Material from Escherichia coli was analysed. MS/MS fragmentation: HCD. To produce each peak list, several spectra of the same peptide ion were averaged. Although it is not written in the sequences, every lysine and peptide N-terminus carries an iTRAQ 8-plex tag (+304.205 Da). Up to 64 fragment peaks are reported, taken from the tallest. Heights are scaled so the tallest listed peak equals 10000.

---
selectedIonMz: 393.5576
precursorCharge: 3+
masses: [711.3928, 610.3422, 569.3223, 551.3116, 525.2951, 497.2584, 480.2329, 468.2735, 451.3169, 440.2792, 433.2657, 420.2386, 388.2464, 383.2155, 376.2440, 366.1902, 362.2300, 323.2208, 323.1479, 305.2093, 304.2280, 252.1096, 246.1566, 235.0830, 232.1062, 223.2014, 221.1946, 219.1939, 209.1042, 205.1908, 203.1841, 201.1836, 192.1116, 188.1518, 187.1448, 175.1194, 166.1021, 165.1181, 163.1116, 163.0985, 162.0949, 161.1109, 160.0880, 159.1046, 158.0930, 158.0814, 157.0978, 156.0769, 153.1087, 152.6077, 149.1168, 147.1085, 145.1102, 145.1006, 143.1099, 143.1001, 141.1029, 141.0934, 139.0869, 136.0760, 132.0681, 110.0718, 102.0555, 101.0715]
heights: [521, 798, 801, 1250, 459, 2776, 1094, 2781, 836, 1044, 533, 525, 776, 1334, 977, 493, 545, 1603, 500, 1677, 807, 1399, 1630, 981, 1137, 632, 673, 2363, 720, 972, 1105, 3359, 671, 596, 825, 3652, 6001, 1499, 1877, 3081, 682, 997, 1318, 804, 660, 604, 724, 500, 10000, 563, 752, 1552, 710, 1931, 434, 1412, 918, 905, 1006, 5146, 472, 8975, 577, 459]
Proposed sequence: YTINHAR (almost certain, 99%)
Mods: only the fixed ones
Monoisotopic mass: 1177.6511 Da
Intensity explained: 37%
Bonds covered: 6 of 6
Species: Escherichia coli
Order not shown by the fragments: none
Annotation: immonium H at 110.0718, immonium Y at 136.0760, y1-NH3 at 158.0930, y1 at 175.1194, y3^2 at 192.1116, y2 at 246.1566, intact tag at 305.2093, int(NHA) at 323.1479, y3-NH3 at 366.1902, y3 at 383.2155, a1 at 440.2792, b1 at 468.2735, y4-NH3 at 480.2329, y4 at 497.2584, b2-H2O at 551.3116, b2 at 569.3223, y5 at 610.3422, y6 at 711.3928